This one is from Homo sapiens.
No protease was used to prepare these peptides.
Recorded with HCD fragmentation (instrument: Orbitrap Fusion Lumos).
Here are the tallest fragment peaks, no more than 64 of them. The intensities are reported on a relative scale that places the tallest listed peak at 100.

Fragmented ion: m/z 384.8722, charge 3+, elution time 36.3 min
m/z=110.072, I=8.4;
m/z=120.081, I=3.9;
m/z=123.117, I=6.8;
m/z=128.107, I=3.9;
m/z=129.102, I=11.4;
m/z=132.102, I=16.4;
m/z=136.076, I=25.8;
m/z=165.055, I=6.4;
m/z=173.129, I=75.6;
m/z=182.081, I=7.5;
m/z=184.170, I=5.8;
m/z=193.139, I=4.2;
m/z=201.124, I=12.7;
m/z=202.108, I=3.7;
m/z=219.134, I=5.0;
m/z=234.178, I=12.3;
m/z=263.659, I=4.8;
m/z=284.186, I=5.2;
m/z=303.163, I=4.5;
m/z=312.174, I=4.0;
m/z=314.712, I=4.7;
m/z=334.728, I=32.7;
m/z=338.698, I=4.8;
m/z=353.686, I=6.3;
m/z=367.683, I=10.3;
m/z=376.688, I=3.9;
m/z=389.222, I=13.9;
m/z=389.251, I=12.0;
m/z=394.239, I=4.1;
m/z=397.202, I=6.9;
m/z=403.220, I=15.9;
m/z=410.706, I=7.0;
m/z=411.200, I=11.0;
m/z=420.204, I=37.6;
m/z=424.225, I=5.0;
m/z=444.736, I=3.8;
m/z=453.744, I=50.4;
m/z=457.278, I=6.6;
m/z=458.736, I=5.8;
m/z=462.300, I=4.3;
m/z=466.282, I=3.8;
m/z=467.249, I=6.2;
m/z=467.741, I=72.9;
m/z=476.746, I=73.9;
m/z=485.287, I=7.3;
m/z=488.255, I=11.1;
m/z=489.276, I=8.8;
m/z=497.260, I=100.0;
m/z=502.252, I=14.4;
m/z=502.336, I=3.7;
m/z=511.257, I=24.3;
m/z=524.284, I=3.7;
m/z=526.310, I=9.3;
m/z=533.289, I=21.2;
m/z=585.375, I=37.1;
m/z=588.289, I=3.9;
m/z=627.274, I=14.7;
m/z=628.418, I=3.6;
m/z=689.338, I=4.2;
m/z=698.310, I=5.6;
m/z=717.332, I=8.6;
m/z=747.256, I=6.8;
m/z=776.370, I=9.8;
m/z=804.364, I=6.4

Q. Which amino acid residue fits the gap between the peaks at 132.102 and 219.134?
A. Subtraction gives 87.032, which matches the residue mass of serine (S) (87.032).

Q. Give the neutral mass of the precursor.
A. In daltons, 1151.595, from (m/z − 1.00728) × 3.

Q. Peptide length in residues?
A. Its length is 9 residues.

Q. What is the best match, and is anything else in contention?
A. SLYRREESL (confident)

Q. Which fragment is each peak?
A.
y1: 132.102
imm(Y): 136.076
a2: 173.129
b2: 201.124
y2: 219.134
b5^2: 338.698
b6^2: 403.220
b7-H2O^2: 458.736
b7^2: 467.741
y7^2: 476.746
b8-H2O^2: 502.252
b8^2: 511.257
y8-H2O^2: 524.284
y8^2: 533.289